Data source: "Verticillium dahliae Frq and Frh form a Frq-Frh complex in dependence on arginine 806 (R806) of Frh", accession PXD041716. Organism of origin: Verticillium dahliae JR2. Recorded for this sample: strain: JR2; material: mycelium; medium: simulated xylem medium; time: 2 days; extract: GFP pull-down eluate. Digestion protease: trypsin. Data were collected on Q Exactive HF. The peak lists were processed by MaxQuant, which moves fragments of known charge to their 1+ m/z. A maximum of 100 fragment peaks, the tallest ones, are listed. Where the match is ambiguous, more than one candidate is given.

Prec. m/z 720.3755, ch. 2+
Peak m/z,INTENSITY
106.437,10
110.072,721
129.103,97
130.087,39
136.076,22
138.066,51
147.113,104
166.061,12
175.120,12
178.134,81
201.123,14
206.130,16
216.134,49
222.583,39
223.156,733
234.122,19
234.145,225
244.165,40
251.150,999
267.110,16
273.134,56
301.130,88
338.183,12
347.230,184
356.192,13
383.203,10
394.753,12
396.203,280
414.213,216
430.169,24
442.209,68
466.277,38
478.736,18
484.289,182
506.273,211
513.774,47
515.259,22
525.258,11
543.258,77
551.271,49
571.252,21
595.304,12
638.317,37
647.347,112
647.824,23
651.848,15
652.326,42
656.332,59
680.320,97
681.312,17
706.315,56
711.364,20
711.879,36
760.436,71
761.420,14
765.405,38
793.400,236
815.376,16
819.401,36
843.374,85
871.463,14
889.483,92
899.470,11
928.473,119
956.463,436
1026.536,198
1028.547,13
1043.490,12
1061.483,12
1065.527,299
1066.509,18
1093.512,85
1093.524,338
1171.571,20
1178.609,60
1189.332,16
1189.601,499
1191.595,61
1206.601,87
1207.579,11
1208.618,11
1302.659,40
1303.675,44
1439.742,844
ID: HLYHELYHLSK
Reliability: confident
Formula: C68H98N18O17; Calculated monoisotopic mass: 1438.7357 Da; Precursor error: +0.5 ppm; Matched intensity: 85%; Species: Verticillium dahliae; Observed mass: 1438.736 Da; Order not fixed by the main ion series: none
Peak labels: {"b2": 251.15, "prec": 1439.74, "a2": 223.16, "imm(H)": 110.07, "y9": 1189.60, "b7": 956.46, "b8": 1093.52, "a8": 1065.53, "b3-H2O": 396.20, "b6": 793.40, "y2": 234.15, "b3": 414.21, "y8": 1026.54, "y3": 347.23, "y4": 484.29, "a7": 928.47, "y5": 647.35, "y1": 147.11, "b5": 680.32, "y1-H2O": 129.10, "y7": 889.48, "internal YH": 301.13, "b9": 1206.60, "internal LYHE": 543.26, "y6": 760.44, "a9": 1178.61, "internal YH-CO": 273.13, "y2-H2O": 216.13, "b4": 551.27, "y8^2+": 513.77, "a5": 652.33, "y1-NH3": 130.09, "a6": 765.41, "y4-H2O": 466.28, "b10-H2O^2+": 638.32, "imm(Y)": 136.08, "prec-H2O^2+": 711.36, "b7^2+": 478.74, "internal HE": 267.11, "y10^2+": 651.85, "internal LS": 201.12, "y7-H2O": 871.46, "y9^2+": 595.30, "internal HLS": 338.18}